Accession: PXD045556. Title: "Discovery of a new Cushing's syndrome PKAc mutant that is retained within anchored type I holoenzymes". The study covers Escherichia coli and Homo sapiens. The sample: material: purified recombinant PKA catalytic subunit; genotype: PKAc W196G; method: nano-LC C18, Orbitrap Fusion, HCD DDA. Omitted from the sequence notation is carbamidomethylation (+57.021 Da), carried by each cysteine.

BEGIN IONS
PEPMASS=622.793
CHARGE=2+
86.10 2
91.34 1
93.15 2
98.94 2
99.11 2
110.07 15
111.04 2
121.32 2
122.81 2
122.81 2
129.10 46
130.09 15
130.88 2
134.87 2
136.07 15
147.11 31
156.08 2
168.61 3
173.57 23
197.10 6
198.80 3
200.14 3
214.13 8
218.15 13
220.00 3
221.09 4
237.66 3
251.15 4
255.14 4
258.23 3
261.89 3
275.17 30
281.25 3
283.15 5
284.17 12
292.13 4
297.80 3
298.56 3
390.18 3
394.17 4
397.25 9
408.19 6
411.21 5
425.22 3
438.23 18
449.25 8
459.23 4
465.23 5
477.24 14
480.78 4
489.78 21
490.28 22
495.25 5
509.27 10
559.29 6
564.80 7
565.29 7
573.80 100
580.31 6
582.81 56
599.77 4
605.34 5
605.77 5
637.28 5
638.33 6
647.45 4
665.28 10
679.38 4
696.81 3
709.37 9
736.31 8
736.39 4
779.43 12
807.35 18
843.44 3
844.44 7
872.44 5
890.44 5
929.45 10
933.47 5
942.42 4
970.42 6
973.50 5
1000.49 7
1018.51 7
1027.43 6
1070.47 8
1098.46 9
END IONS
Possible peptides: {"GRS[Phospho]QGVAAYGAK": "near certain"}
Modifications: phosphorylation on S3; Monoisotopic mass: 1243.5711 Da; Share of listed intensity explained: 56%; Bonds covered: 8 of 11; Order not fixed by the main ion series: G1-R2, S3-Q4, G5-V6
Explained peaks:
m/z 573.80: parent-H3PO4^2
m/z 129.10: y1-H2O
m/z 147.11: y1
m/z 275.17: y3
m/z 438.23: y4
m/z 807.35: b8
m/z 136.07: imm. Y
m/z 130.09: y1-NH3
m/z 218.15: y2
m/z 509.27: y5
m/z 665.28: b6
m/z 929.45: b10-H3PO4
m/z 1098.46: b11
m/z 709.37: b8-H3PO4
m/z 736.31: b7
m/z 214.13: b2
m/z 1070.47: a11
m/z 1000.49: b11-H3PO4
m/z 970.42: b9
m/z 638.33: b7-H3PO4
m/z 1027.43: b10
m/z 580.31: y6
m/z 197.10: b2-NH3
m/z 872.44: b9-H3PO4
m/z 637.28: a6
m/z 283.15: b3-H3PO4
m/z 411.21: b4-H3PO4
m/z 933.47: y10-H3PO4
m/z 465.23: b10-H3PO4^2
m/z 221.09: internal YG
m/z 292.13: internal AYG
m/z 736.39: y8
m/z 942.42: a9
m/z 200.14: y2-H2O